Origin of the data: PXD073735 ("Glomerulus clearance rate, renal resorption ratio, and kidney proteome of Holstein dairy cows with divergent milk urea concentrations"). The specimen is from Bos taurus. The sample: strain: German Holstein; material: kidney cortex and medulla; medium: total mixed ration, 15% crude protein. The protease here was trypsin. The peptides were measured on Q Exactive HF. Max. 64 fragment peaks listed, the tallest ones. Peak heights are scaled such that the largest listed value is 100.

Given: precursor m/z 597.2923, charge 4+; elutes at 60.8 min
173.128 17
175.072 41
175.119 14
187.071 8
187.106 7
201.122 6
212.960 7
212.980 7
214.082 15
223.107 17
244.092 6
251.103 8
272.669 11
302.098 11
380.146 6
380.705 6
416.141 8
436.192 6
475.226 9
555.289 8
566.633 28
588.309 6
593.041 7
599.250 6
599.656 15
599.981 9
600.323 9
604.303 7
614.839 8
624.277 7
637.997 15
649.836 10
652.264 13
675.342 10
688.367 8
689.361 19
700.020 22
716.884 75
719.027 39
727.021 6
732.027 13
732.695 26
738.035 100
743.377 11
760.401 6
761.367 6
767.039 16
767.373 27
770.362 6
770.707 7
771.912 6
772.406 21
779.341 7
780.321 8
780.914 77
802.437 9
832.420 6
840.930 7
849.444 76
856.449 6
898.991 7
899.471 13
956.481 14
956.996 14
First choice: SSGGGEDVHQGFQNLLSEVNRR - 0.99
Theoretical neutral mass: 2385.1421 Da | Mass error: -0.9 ppm | Intensity explained: 71% | Bonds covered: 14 of 21 | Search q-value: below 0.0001 | Order not shown by the fragments: G5-E6, Q13-L16, S17-E18, V19-R21
Assignments:
internal-LS-CO	173.128
b2+	175.072
y1+	175.119
internal-GE	187.071
internal-LS	201.122
b3-H2O+	214.082
internal-GGE	244.092
y4++	272.669
internal-GED	302.098
y6++	380.705
y14+++	566.633
parent-NH3++++	593.041
y15+++	599.656
y10++	614.839
y16+++	637.997
y11++	688.367
y18+++	700.020
y12++	716.884
y19+++	719.027
y20+++	738.035
y6-NH3+	743.377
y6+	760.401
y21+++	767.039
y21+++ isotope	767.373
y13-H2O++	771.912
y13-NH3++	772.406
y13++	780.914
y14-NH3++	840.930
y14++	849.444
y7-NH3+	856.449
y15++	898.991
y16++	956.481